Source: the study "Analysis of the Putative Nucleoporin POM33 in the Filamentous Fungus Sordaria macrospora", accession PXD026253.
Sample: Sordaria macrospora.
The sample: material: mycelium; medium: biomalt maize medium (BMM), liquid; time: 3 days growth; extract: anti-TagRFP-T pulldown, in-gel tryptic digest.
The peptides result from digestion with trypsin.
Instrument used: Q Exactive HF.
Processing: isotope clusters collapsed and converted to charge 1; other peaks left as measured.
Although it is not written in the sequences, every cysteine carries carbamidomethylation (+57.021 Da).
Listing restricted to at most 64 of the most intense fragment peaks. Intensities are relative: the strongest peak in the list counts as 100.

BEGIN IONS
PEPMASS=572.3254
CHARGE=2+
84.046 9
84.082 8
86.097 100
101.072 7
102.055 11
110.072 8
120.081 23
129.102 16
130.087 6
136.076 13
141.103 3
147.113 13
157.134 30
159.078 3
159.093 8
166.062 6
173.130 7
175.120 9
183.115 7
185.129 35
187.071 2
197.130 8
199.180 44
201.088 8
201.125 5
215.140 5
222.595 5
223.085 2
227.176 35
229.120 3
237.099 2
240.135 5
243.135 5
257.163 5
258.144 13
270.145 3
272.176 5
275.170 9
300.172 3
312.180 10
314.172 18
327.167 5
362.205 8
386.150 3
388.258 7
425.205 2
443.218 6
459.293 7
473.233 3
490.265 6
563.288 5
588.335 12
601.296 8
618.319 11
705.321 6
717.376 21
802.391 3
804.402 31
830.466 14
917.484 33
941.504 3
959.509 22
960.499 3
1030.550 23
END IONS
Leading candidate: ILLWQQSQK, probability 90%
PTMs: none; Formula: C53H86N14O14; Precursor mass error: -7.5 ppm; Explained intensity: 53%; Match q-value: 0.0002; Protein: Mitochondrial pyruvate carrier (SMACR_02884, A0A8S8ZMQ5); Measured neutral mass: 1142.636 Da; Order taken from the database: none
Interpreted peaks:
* 86.097 = imm L/I
* 199.180 = a2
* 227.176 = b2
* 917.484 = y7
* 804.402 = y6
* 1030.550 = y8
* 129.102 = y1-H2O
* 147.113 = y1
* 258.144 = y2-NH3
* 618.319 = y5
* 275.170 = y2
* 84.046 = imm Q-NH3
* 159.093 = imm W
* 601.296 = y5-NH3
* 362.205 = y3
* 84.082 = imm K-NH3
* 101.072 = imm Q
* 130.087 = y1-NH3
* 490.265 = y4
* 257.163 = y2-H2O
* 272.176 = int(LW-CO)
* 473.233 = y4-NH3
* 300.172 = int(LW)